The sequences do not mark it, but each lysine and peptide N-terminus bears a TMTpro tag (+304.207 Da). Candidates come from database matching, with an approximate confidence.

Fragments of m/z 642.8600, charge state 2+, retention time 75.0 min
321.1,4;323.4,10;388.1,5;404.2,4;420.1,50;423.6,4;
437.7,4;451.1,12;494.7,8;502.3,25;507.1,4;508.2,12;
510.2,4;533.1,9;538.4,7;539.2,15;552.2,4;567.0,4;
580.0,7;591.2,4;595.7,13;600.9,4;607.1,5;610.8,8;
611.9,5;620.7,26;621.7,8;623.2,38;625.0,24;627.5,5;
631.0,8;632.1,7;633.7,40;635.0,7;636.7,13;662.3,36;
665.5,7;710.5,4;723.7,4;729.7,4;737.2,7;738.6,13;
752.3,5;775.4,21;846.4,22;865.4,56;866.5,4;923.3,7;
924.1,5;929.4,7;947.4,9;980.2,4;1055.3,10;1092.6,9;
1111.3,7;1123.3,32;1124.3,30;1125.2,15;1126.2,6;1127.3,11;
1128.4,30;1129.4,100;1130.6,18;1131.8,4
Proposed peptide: DIEIATYR, 50% or DLEIATYR, 50%
Peak assignments, taking the likeliest candidate:
* 321.1 = y2-NH3
* 420.1 = b1
* 510.2 = y4
* 533.1 = b2
* 623.2 = y5
* 633.7 = precursor-H2O^2
* 662.3 = b3
* 752.3 = y6
* 775.4 = b4
* 846.4 = b5
* 865.4 = y7
* 866.5 = y7+i
* 929.4 = b6-H2O
* 947.4 = b6
* 1092.6 = b7-H2O

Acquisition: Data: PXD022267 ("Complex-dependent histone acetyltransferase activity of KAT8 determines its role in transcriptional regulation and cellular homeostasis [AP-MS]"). The sample is from Homo sapiens. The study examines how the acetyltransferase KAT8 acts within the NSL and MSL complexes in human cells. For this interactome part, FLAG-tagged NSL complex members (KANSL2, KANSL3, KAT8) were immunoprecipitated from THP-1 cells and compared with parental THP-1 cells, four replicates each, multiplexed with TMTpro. Experimental condition: strain: THP-1; material: cells, anti-FLAG immunoprecipitate; treatment: anti-FLAG pull-down; mixed bait: parental, FLAG-KANSL2, FLAG-KANSL3, FLAG-KAT8. Protease: trypsin. Fragmentation was carried out by CID, with Orbitrap Fusion Lumos as the instrument. Fragments were measured at unit resolution, so match them within 0.5 m/z.